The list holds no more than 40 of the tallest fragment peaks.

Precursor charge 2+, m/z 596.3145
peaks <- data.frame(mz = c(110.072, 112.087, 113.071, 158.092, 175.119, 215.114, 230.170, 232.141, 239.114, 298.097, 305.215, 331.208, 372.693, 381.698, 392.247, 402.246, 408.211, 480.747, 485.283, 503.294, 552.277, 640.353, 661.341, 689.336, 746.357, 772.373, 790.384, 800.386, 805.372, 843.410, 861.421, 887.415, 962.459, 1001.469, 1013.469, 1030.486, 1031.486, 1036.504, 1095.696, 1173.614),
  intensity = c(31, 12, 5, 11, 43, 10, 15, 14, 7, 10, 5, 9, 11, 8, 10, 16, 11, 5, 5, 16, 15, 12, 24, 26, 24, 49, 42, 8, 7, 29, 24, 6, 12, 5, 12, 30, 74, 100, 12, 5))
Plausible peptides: {"[+304.2071]-SC[+57.0215]HTAVGR": "99%"}
Mods: a TMTpro tag on the N-terminus and carbamidomethylation on C2
Chemical formula: C42[13C]7H83N15[15N]2O15S
Calculated mass: 1190.6151 Da
Precursor mass error: -0.5 ppm
Explained intensity: 56%
Bonds covered: 7 of 7
Protein's organism: Homo sapiens
What each peak is: {"110.07": "Imm-H", "112.09": "Imm-R-NH3", "158.09": "y1-NH3", "175.12": "y1", "215.11": "y2-NH3", "232.14": "y2", "239.11": "internal-HT", "298.10": "internal-C[+57.0215]H", "305.22": "intact tag", "331.21": "y3", "392.25": "b1", "402.25": "y4", "480.75": "b6++", "485.28": "y5-H2O", "503.29": "y5", "552.28": "b2", "640.35": "y6", "661.34": "a3", "689.34": "b3", "772.37": "b4-H2O", "790.38": "b4", "800.39": "y7", "843.41": "b5-H2O", "861.42": "b5"}

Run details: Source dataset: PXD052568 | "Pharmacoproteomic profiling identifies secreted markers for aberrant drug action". The sample is from Homo sapiens. The sample: strain: HepaRG. The digesting enzyme was trypsin.